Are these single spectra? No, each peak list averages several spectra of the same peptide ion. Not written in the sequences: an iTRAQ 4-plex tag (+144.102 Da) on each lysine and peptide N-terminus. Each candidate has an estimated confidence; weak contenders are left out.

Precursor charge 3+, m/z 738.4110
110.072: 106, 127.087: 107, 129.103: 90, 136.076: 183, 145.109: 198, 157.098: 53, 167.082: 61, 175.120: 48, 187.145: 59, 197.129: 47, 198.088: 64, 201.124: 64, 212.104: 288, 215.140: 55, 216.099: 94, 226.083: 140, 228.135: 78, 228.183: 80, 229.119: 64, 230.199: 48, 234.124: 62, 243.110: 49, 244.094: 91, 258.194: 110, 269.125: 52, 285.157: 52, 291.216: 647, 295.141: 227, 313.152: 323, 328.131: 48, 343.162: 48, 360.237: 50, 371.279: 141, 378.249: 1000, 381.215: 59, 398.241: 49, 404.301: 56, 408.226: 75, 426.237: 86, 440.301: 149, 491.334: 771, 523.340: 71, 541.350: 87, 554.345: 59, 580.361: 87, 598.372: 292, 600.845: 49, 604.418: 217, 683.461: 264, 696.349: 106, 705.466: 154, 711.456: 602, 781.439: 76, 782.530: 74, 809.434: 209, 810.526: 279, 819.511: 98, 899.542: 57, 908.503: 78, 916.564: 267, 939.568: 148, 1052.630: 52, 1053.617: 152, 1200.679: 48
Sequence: LLS(ph)TGLVQNFPNTIISK
Est. probability: 0.90
Also possible: LLST(ph)GLVQNFPNTIISK [0.10]
The peaks do not settle the modification site.
Theoretical neutral mass: 2212.2112 Da; Protein match: Merozoite surface protein 1 (MSP1, Q8I0U8); Location: 1580-1596; Stretches of unproven order: S3-G5, Q8-F10
Peak annotations under the best match:
ion	m/z
cleaved tag	145.109
internal-TI-CO	187.145
internal-TI-H2O	197.129
internal-NT-H2O	198.088
internal-IS	201.124
internal-PN	212.104
internal-TI	215.140
internal-NT	216.099
internal-VQ	228.135
a1	230.199
internal-QN	243.110
b1	258.194
y1	291.216
internal-PNT-H2O	295.141
internal-PNT	313.152
y2-H2O	360.237
b2	371.279
y2	378.249
internal-GLVQ	398.241
internal-PNTI	426.237
b3-H3PO4	440.301
y3	491.334
b4-H3PO4	541.350
b5-H3PO4	598.372
y4	604.418
b5	696.349
y5	705.466
b6-H3PO4	711.456
a6	781.439
b6	809.434
b7-H3PO4	810.526
y6	819.511
y7-NH3	899.542
b7	908.503
y7	916.564
b9-H3PO4	1052.630

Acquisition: Origin (species): Plasmodium falciparum. Fragmentation method: HCD.